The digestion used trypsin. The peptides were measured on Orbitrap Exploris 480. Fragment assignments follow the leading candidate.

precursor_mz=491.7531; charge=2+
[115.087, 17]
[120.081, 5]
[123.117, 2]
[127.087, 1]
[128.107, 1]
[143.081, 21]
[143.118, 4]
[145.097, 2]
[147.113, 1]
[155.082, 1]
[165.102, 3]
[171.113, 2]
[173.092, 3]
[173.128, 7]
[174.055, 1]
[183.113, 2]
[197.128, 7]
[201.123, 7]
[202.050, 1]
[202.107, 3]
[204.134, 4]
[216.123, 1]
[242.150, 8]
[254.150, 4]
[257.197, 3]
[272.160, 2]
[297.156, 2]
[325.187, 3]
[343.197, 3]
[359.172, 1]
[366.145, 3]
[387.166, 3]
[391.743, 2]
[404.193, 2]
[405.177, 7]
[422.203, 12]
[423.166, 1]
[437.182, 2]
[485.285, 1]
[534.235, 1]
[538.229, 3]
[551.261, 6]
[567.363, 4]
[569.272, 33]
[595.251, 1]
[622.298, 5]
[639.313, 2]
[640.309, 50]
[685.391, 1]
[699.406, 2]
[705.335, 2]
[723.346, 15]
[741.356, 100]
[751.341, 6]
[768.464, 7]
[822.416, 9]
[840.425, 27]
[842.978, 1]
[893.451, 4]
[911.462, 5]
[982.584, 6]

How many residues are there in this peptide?
9 residues in total.

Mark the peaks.
741.36 [y6]; 640.31 [y5]; 569.27 [y4]; 840.43 [y7]; 143.08 [b2]; 115.09 [a2]; 723.35 [y6-H2O]; 422.20 [y3]; 822.42 [y7-H2O]; 242.15 [b3]; 201.12 [VT internal]; 405.18 [y3-NH3]; 173.13 [VT-CO internal]; 551.26 [y4-H2O]; 911.46 [y8]; 120.08 [imm F]; 204.13 [y2]; 893.45 [y8-H2O]; 143.12 [AV-CO internal]; 254.15 [AVT-H2O internal]; 538.23 [TAFW[Dioxidation] internal]; 366.15 [FW[Dioxidation] internal]; 343.20 [b4]; 325.19 [b4-H2O]; 173.09 [TA internal]; 272.16 [AVT internal]; 183.11 [VT-H2O internal]; 437.18 [AFW[Dioxidation] internal]; 145.10 [TA-CO internal]; 404.19 [y3-H2O]; 171.11 [AV internal]; 147.11 [y1]; 423.17 [FW[Dioxidation]G internal]; 155.08 [TA-H2O internal]

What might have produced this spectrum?
1. AAVTAFW[Dioxidation]GK (0.90)

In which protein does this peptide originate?
Hemoglobin subunit beta (HBB, P02070, Bos taurus), residues 8 to 16.

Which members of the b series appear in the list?
b2, b3 and b4.

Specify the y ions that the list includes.
y1, y2, y3, y4, y5, y6, y7 and y8.